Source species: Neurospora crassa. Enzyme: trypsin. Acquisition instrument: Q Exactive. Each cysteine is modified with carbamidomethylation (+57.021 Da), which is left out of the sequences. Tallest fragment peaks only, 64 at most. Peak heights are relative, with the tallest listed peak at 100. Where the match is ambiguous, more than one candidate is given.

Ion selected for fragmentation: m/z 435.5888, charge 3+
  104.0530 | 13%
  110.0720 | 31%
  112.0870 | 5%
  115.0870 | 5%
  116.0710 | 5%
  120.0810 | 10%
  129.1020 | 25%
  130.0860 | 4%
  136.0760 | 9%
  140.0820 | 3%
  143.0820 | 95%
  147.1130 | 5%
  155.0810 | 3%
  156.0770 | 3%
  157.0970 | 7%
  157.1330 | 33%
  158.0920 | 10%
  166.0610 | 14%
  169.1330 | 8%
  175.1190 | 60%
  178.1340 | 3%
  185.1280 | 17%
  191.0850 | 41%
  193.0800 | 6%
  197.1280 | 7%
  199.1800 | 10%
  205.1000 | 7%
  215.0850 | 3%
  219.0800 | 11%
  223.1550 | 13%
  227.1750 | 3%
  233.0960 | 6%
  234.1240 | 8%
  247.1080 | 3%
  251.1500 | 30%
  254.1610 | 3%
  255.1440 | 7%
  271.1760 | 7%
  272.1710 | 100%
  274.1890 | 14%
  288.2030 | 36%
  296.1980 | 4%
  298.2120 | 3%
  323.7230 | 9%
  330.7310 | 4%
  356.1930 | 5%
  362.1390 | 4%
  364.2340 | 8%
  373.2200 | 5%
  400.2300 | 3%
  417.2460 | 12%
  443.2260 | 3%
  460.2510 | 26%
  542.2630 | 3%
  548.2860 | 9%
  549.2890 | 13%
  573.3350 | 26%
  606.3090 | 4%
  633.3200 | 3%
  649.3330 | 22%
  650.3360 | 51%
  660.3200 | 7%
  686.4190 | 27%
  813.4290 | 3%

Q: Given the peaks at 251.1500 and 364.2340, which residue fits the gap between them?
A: That is a gap of 113.0840, so it matches leucine or isoleucine (L/I) (residue mass 113.0841).

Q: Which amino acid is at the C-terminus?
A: Arginine (R)

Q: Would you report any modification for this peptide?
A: Negative.

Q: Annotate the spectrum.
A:
| m/z | ion |
|---|---|
| 175.12 | y1 |
| 272.17 | y2 |
| 813.43 | y7 |
| 251.15 | b2 |
| 364.23 | b3 |
| 158.09 | y1-NH3 |
| 254.16 | y2-H2O |
| 255.14 | y2-NH3 |
| 223.16 | a2 |
| 296.20 | internal PVV |
| 542.26 | internal PVVMD |
| 104.05 | immonium M |
| 110.07 | immonium H |
| 112.09 | immonium R-NH3 |

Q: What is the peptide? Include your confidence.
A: {"IHIKPVVMDPR": "firm"}

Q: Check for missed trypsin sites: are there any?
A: No site was missed.

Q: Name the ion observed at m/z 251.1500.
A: m/z 251.1500 is due to b2, that is, the first 2 residues (IH), charge 1+.